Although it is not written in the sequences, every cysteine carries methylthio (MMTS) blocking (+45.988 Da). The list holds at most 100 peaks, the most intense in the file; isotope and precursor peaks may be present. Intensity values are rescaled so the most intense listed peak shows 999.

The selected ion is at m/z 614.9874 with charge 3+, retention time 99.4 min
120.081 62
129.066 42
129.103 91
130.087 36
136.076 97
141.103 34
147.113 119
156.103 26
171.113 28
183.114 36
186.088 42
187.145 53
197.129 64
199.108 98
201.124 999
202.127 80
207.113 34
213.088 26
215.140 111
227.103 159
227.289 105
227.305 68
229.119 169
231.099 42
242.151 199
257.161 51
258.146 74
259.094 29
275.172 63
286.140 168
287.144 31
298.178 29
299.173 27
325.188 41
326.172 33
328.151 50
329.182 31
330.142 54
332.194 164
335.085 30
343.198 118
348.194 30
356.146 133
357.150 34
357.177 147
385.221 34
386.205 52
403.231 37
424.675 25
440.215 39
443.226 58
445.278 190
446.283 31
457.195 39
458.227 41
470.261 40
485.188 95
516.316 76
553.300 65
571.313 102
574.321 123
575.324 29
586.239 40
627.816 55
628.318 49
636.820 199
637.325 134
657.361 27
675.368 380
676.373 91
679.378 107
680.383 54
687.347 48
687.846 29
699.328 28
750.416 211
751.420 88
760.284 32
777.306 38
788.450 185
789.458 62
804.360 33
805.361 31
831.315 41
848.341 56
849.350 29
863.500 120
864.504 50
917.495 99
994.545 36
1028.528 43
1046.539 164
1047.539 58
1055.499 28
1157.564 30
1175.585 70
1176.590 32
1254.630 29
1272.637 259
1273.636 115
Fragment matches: internal GA = 129.066; y1-H2O+ = 129.103; y1-NH3+ = 130.087; y1+ = 147.113; internal IG = 171.113; internal GQ = 186.088; internal LT-CO = 187.145; internal LT-H2O = 197.129; internal TP = 199.108; a2+ = 201.124; a2+ 13C = 202.127; internal TE-H2O = 213.088; internal LT = 215.140; internal PE = 227.103; b2+ = 229.119; internal TE = 231.099; internal IGA = 242.151; y2-H2O+ = 257.161; a3+ = 258.146; internal EE = 259.094; y2+ = 275.172; b3+ = 286.140; b3+ 13C = 287.144; internal LGQ = 299.173; internal TPE = 328.151; y6-H2O++ = 329.182; y3+ = 332.194; internal GALT = 343.198; internal PEE = 356.146; internal PEE 13C = 357.150; b4+ = 357.177; y4+ = 445.278; y4+ 13C = 446.283; internal TPEE = 457.195; b5+ = 470.261; internal PEEE = 485.188; b6-H2O+ = 553.300; b6+ = 571.313; y5+ = 574.321; y5+ 13C = 575.324; y11-H2O++ = 627.816; y11-H2O++ 13C = 628.318; y11++ = 636.820; y11++ 13C = 637.325; y6-H2O+ = 657.361; y6+ = 675.368; y6+ 13C = 676.373; y12++ = 687.347; y12++ 13C = 687.846; y7+ = 788.450; y7+ 13C = 789.458; y8+ = 917.495; y9-H2O+ = 1028.528; y9+ = 1046.539; y9+ 13C = 1047.539; b10+ = 1055.499; y10-H2O+ = 1157.564; y10+ = 1175.585; y10+ 13C = 1176.590; y11-H2O+ = 1254.630; y11+ = 1272.637; y11+ 13C = 1273.636
Match: DIGALTPEEELTELGQK
Probability correct: 0.90
Calculated monoisotopic mass: 1841.9258 Da
Error: +7.9 ppm
Explained intensity: 76%
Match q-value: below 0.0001
Measured neutral mass: 1841.940 Da

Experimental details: The sample was obtained from Arabidopsis thaliana. Conditions of this sample: strain: Col-0; material: seedlings, 7-day-old; extract: streptavidin pull-down of biotinylated proteins, on-bead trypsin digest. Proteins were cut into peptides with trypsin. The instrument in this experiment was Orbitrap Exploris 480; ions were fragmented by HCD.